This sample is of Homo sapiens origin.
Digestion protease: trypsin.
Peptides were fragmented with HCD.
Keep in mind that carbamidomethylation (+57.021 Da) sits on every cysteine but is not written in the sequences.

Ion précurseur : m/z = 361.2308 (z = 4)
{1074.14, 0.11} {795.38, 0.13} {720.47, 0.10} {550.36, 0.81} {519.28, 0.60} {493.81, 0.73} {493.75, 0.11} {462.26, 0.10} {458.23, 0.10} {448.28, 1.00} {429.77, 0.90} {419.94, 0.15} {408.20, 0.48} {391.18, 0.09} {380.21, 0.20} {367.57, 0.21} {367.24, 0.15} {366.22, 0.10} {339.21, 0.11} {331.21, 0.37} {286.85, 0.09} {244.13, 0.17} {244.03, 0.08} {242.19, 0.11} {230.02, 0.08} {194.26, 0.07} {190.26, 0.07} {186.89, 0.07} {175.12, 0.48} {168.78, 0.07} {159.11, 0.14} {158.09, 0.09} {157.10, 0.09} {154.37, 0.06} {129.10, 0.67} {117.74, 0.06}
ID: VSGVLKKLAQSRR
Match confidence: 99%
Monoisotopic mass: 1440.8889 Da | Protein's organism: Homo sapiens | Measured neutral mass: 1440.894 Da | Order not fixed by the main ion series: S2-G3, K7-R12
Peak labels: internal GV-CO 129.10, internal GV 157.10, y1-NH3 158.09, a2 159.11, y1 175.12, internal LK 242.19, b3 244.13, y7 3+ 286.85, y9 3+ 367.24, y9 3+ M+1 367.57, y7 2+ 429.77, y12 3+ 448.28, y8 2+ 493.81, y9 2+ 550.36